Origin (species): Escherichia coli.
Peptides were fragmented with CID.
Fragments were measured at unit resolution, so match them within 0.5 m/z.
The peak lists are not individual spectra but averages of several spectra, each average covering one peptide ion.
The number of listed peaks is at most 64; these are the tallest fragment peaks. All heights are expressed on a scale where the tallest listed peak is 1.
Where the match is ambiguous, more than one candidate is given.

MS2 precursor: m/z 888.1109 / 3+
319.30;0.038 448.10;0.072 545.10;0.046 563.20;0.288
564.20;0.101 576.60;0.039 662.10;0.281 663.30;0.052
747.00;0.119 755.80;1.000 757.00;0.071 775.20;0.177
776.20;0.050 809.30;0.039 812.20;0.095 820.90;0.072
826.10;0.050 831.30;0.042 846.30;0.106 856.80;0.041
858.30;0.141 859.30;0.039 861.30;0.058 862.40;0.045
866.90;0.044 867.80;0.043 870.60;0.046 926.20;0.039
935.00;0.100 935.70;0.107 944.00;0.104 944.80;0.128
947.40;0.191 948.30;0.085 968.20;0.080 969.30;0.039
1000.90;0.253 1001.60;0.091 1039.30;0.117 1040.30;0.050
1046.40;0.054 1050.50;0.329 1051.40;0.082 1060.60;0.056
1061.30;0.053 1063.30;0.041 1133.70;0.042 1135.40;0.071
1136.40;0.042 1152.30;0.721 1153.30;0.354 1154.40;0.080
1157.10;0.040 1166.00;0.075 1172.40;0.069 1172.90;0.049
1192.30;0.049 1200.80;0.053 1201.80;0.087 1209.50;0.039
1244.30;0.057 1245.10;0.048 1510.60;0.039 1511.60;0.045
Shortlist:
1) AIFPNPNGDLLPGM[+15.9949]YVTALVDEGSR (prob. 99%)
Chemical formula: C118H184N30O38S | Intensity explained: 74% | Species: Escherichia coli | Order taken from the database: A1-F3, P4-N5, P6-L10, P12-M14, G23-R25
Peak annotations: 448.10 (y4), 563.20 (y5 +D), 662.10 (y6 +V), 775.20 (y7 +L), 846.30 (y8 +A), 947.40 (y9 +T), 1046.40 (y10 +V), 1209.50 (y11 +Y), 1510.60 (y14 +PGM[+15.9949]), 755.80 (y14^2), 812.20 (y15^2 +L), 1060.60 (y20^2), 1166.00 (y22^2 +PN), 1039.30 (b10), 1152.30 (b11 +L), 858.30 (b16^2), 944.80 (b18^2 +TA), 1000.90 (b19^2 +L), 1050.50 (b20^2 +V), 1172.40 (b22^2 +DE), 545.10 (y5-H2O), 1135.40 (b11-NH3), 747.00 (y14-H2O^2 or y14-NH3^2), 935.70 (b18-H2O^2 or b18-NH3^2), 564.20 (y5 iso1), 776.20 (y7 iso1), 948.30 (y9 iso1), 1040.30 (b10 iso1), 1136.40 (b11-NH3 iso1), 1153.30 (b11 iso1), 1511.60 (y14 iso1)